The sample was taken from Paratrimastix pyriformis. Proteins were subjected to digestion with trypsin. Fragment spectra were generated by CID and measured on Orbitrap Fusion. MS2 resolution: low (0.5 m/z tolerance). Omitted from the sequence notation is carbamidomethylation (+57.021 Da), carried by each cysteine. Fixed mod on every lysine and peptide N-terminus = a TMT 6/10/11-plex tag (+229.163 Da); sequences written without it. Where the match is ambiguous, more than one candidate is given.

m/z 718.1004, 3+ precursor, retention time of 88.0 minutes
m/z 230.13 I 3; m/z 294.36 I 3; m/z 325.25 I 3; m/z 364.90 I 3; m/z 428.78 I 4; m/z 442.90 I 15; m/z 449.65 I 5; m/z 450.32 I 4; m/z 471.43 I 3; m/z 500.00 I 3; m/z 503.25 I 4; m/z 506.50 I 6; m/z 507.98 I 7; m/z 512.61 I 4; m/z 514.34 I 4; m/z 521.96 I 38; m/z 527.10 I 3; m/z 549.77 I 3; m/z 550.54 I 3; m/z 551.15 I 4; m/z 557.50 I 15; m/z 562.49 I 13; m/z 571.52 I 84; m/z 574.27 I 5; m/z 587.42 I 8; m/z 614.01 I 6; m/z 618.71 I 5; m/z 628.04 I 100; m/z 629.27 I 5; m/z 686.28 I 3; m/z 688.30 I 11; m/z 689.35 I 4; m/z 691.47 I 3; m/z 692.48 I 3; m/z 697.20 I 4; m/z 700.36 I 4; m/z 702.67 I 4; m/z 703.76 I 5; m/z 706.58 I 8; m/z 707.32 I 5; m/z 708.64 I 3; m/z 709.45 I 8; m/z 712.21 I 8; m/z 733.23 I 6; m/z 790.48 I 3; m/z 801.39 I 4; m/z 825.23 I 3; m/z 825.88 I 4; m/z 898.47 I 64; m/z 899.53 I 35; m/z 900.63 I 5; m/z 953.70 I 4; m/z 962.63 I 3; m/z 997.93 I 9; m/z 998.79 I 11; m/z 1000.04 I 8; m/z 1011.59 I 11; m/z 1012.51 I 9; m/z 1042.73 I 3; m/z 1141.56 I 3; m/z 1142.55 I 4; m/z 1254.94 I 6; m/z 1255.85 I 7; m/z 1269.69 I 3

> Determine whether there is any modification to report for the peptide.
No, none.

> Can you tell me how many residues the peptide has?
Residues: 17.

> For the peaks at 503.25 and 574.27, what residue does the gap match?
The step is 71.02; alanine (A) has residue mass 71.04 and matches it.

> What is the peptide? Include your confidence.
KPAEGTVLPLNAAASVR - 99%

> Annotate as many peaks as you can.
b4(2+) 442.90, y5 503.25, y10(2+) 506.50, b6(2+) 521.96, b7-H2O(2+) 562.49, b7(2+) 571.52, y6 574.27, b1 587.42, b8(2+) 628.04, y7 688.30, y7 iso1 689.35, precursor-H2O(3+) 712.21, y8 801.39, y9 898.47, y9 iso1 899.53, y10 1011.59, y10 iso1 1012.51, b6 1042.73

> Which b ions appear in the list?
b1, b4, b6, b7 and b8.

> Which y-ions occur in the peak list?
y5, y6, y7, y8, y9 and y10.

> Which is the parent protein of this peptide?
Flagellar outer dynein arm-docking complex protein 1 (PAPYR_311, A0ABQ8UVE0), residues 58 to 74.